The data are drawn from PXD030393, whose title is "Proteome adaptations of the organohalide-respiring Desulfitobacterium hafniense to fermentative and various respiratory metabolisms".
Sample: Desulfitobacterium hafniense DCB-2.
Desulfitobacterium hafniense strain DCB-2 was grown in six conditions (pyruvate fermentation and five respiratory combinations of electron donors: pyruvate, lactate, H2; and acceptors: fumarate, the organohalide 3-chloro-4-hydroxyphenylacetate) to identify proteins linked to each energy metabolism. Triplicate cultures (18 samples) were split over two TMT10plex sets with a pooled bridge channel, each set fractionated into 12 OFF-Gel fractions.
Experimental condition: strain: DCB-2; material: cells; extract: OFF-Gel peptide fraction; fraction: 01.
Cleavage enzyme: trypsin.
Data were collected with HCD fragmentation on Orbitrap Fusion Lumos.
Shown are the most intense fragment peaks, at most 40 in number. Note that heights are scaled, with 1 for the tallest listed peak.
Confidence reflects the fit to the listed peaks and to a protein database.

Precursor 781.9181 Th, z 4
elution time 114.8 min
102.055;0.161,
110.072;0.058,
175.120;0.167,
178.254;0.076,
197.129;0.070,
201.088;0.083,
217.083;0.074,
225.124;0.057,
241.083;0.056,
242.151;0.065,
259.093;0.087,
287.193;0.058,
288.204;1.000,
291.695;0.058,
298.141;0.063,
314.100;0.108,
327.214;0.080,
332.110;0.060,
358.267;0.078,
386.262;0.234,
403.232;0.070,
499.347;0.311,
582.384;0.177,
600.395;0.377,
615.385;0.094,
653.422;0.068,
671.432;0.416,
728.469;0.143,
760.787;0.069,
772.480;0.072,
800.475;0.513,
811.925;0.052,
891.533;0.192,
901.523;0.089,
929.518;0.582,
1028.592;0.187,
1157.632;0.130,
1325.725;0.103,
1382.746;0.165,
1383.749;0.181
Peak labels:
| m/z | ion |
|---|---|
| 175.12 | y1 +R |
| 288.20 | y2 +I |
| 403.23 | y3 +D |
| 615.39 | y5 +LV |
| 728.47 | y6 +L |
| 891.53 | y7 +Y |
| 1028.59 | y8 +H |
| 1325.73 | y11 +PAE |
| 1382.75 | y12 +G |
| 287.19 | b1 +(+229.16)-G |
| 386.26 | b2 +V |
| 499.35 | b3 +I |
| 600.40 | b4 +T |
| 671.43 | b5 +A |
| 800.48 | b6 +E |
| 929.52 | b7 +E |
| 1157.63 | b9 +LD |
| 582.38 | b4-H2O |
| 653.42 | b5-H2O |
| 358.27 | a2 |
| 772.48 | a6 |
| 901.52 | a7 |
| 201.09 | AE internal |
| 217.08 | SE internal |
| 241.08 | EE-H2O internal |
| 242.15 | LQ internal |
| 259.09 | EE internal |
| 298.14 | PAE internal |
| 314.10 | DSE-H2O internal |
| 332.11 | DSE internal |
| 102.06 | imm(E) |
| 110.07 | imm(H) |
| 1383.75 | y12 M+1 |
Sequence: (+229.16)-GVITAEELDSELQQGPAEHYLLVDIR
Certainty: confident
Mods: a TMT 6/10/11-plex tag on the N-terminus; Monoisotopic mass: 3123.6291 Da; Precursor mass error: +4.5 ppm; Explained intensity: 93%; Bond coverage: 17 of 25; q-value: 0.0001; Source protein: Rhodanese domain protein (Dhaf_1508, B8FP35); Measured neutral mass: 3123.643 Da